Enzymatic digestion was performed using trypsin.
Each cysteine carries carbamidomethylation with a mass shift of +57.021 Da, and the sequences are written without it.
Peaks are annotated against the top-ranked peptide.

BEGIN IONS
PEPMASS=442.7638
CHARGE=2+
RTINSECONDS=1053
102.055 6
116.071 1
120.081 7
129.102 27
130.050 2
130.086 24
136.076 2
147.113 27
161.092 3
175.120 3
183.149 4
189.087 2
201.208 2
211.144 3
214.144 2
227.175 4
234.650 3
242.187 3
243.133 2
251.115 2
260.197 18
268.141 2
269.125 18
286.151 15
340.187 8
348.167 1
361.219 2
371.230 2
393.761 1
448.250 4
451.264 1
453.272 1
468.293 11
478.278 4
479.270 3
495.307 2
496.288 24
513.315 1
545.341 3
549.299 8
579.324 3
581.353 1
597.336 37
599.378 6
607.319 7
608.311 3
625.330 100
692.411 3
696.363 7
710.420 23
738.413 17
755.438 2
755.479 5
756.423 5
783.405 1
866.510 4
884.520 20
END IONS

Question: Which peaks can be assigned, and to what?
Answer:
- 102.055: a1+
- 129.102: y1-H2O+
- 130.086: y1-NH3+
- 147.113: y1+
- 183.149: internal-PL-CO
- 211.144: internal-PL
- 242.187: y2-H2O+
- 243.133: internal-LE
- 260.197: y2+
- 268.141: b2-H2O+
- 269.125: b2-NH3+
- 286.151: b2+
- 340.187: internal-PLE
- 371.230: y3-H2O+
- 453.272: internal-PLEL
- 468.293: a4+
- 478.278: b4-H2O+
- 496.288: b4+
- 597.336: a5+
- 599.378: y5+
- 607.319: b5-H2O+
- 625.330: b5+
- 710.420: a6+
- 738.413: b6+
- 755.479: y6+
- 884.520: parent+

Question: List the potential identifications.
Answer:
- ERPLELK 95%

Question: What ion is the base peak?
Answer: The peak at m/z 625.330 is assigned to b5+, which represents the first 5 residues (ERPLE), charge 1+.

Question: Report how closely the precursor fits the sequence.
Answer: +0.4 ppm, based on a calculated m/z of 442.7636.